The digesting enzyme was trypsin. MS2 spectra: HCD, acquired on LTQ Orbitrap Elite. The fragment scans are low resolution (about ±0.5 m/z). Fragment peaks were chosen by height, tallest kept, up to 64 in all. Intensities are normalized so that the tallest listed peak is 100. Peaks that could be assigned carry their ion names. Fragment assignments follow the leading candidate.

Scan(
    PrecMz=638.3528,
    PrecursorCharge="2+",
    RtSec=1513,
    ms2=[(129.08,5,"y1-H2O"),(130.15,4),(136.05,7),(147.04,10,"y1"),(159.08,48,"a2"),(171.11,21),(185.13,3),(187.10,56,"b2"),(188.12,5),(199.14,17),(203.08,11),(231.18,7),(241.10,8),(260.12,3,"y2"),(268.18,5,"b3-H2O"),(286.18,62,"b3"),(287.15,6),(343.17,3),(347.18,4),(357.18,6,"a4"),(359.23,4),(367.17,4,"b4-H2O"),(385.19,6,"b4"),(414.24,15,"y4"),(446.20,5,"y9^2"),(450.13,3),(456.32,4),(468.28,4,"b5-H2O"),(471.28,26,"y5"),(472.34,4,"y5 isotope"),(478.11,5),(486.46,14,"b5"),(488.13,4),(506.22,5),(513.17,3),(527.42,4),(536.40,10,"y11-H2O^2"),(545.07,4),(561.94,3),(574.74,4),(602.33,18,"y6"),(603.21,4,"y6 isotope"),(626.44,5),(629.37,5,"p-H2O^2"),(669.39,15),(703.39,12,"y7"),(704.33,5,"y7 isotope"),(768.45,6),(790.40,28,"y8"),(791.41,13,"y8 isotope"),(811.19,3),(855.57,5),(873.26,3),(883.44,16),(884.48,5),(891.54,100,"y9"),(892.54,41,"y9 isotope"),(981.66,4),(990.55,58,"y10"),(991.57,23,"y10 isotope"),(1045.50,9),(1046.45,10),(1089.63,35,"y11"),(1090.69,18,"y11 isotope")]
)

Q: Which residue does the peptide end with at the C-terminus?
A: K, that is, lysine.

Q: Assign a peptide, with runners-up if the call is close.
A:
1. SVVVTSTMGPGIK [99%]

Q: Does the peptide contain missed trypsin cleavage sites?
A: Missed cleavages: none.